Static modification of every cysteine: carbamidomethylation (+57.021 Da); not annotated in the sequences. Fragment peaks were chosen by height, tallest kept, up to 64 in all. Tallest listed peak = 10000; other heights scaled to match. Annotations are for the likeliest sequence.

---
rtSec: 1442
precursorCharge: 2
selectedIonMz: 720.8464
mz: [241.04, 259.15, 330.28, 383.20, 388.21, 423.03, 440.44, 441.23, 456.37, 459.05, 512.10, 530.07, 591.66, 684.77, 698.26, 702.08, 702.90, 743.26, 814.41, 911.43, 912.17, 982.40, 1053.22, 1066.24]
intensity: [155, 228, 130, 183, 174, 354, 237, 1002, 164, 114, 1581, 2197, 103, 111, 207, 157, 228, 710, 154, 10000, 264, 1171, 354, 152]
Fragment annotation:
911.43 → y9
530.07 → b5
512.10 → b5-H2O
982.40 → y10
441.23 → b4-H2O
743.26 → y7
1053.22 → y11
259.15 → b2
698.26 → b7
459.05 → b4
Best candidate: EEEAAPAPAAEEVK
Confidence: near certain, 99%
PTMs: none; Intensity explained: 87%; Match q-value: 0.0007; Neutral mass: 1439.678 Da; Order not shown by the fragments: P6-A7, P8-K14

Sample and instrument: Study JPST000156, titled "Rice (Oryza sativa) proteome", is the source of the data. Taxon: Oryza sativa. Experimental condition: material: undifferentiated cultured cells; extract: tryptic digest; fraction: SCX flow-through. The peptides result from digestion with trypsin. Mass spectrometer: LTQ Orbitrap. Fragmentation method: CID. Fragment tolerance: 0.5 m/z.